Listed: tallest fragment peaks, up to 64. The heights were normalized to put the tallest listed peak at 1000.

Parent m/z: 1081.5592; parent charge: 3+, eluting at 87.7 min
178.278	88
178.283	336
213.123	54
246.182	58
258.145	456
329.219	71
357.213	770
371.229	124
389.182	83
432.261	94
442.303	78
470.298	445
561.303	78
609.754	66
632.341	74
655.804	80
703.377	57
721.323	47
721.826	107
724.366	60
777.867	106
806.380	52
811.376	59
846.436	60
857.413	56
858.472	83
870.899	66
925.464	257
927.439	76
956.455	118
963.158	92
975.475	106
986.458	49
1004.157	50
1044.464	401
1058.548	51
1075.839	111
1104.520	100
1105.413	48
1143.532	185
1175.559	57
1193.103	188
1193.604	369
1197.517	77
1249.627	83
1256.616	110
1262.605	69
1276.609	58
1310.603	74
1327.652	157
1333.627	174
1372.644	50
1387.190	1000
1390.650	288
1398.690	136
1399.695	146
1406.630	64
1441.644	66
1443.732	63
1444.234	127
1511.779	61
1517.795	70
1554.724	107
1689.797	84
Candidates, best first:
- SAVVIPYQPNGTVEYLIAAIVPEEHEFEK (90%)
Modified residues: none | Elemental formula: C150H228N34O46 | Calculated mass: 3241.6547 Da | Mass error: +0.3 ppm
Marked peaks: 258.145 b3+; 329.219 a4+; 357.213 b4+; 389.182 PYQ internal; 442.303 a5+; 470.298 b5+; 858.472 b8+; 1044.464 y8+; 1143.532 y9+; 1193.103 y21++; 1193.604 y21++ isotope; 1256.616 y10+; 1327.652 y11+; 1387.190 y24++; 1398.690 y12+; 1399.695 y12+ isotope; 1443.732 y25++; 1444.234 y25++ isotope; 1511.779 y13+

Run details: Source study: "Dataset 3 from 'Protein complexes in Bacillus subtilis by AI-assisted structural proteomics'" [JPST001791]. The sample material stems from Bacillus subtilis subsp. subtilis str. 168. Recorded for this sample: strain: 168; material: cells, soluble proteome; treatment: in-cell crosslinking with DSSO; extract: crosslinked peptides enriched by cation exchange and size exclusion chromatography. The sample was digested using trypsin. Instrument | Orbitrap Fusion Lumos.